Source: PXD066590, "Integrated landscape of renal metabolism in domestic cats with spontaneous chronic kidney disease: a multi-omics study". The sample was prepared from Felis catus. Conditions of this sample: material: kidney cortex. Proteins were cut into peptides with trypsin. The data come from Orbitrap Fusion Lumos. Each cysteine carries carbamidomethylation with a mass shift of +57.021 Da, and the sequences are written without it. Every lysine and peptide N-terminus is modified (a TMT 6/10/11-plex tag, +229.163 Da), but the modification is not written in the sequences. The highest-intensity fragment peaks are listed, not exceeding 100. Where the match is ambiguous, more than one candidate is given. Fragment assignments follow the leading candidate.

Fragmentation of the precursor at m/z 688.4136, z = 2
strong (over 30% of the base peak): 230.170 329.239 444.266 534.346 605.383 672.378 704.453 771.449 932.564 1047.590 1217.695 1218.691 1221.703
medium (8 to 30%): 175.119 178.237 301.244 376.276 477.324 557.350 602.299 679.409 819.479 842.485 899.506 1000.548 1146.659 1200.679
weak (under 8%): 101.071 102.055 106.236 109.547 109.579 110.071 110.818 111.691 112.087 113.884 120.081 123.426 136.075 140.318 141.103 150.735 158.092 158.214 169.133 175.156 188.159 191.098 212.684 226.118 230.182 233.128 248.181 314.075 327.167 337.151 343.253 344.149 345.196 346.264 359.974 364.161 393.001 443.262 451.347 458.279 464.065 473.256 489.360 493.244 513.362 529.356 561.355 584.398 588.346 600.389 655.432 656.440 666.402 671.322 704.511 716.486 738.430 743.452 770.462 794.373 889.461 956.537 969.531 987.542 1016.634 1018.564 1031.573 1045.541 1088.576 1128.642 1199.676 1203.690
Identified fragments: y1 376.276 | y2 477.324 | y3 534.346 | y4 605.383 | y5 704.453 | y6 819.479 | y7 932.564 | y8 1047.590 | b1 329.239 | b2 444.266 | b3 557.350 | b4 672.378 | b5 771.449 | b6 842.485 | b7 899.506 | b8 1000.548 | a1 301.244 | a3 529.356 | a5 743.452 | precursor-18^2 679.409 | int(DLD) 344.149 | whole tag 230.170
Putative peptide: VDLDVAGTK
Estimated probability: 99%
Precursor mass error: +0.2 ppm
Bonds covered: 8 of 8
Protein's organism: Felis catus
Neutral mass: 1374.813 Da